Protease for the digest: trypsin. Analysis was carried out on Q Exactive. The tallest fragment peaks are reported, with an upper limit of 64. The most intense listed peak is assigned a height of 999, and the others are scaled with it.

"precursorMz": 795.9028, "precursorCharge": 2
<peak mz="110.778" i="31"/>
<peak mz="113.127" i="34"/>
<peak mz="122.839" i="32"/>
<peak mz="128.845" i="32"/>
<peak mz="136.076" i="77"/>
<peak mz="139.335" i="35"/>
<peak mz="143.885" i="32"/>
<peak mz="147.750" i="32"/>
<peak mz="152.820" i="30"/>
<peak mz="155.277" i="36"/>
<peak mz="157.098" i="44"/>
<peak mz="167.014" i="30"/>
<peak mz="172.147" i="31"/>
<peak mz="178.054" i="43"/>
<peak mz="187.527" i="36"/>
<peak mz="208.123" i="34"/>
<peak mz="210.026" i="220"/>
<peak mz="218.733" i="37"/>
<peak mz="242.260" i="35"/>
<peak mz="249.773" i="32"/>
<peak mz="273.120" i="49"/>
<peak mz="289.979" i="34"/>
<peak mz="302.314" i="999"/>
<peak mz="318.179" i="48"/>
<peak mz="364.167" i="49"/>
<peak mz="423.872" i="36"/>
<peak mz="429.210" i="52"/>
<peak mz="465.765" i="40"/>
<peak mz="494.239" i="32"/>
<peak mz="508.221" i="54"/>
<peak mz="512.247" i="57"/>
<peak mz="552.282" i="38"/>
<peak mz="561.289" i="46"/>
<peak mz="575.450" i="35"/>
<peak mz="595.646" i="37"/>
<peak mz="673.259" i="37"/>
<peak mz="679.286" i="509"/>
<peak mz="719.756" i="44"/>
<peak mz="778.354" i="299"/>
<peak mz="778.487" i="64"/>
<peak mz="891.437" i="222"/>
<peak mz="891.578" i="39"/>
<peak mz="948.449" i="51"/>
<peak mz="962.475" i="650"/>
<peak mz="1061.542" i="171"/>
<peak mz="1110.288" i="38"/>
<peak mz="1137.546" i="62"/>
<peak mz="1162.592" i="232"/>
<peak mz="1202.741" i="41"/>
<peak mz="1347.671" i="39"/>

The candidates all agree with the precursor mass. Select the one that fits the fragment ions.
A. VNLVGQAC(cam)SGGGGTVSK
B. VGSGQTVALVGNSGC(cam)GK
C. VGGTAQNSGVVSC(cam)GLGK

Answer: B
b and y ion matches: 0 for A, 11 for B and 1 for C.

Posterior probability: 99%
Annotation: y3 (364.167), y5 (508.221), y7 (679.286), y8 (778.354), y9 (891.437), y10 (962.475), y11 (1061.542), y12 (1162.592), y14 (1347.671), b2 (157.098), b5 (429.210), b6-H2O (512.247), int. SGQ (273.120)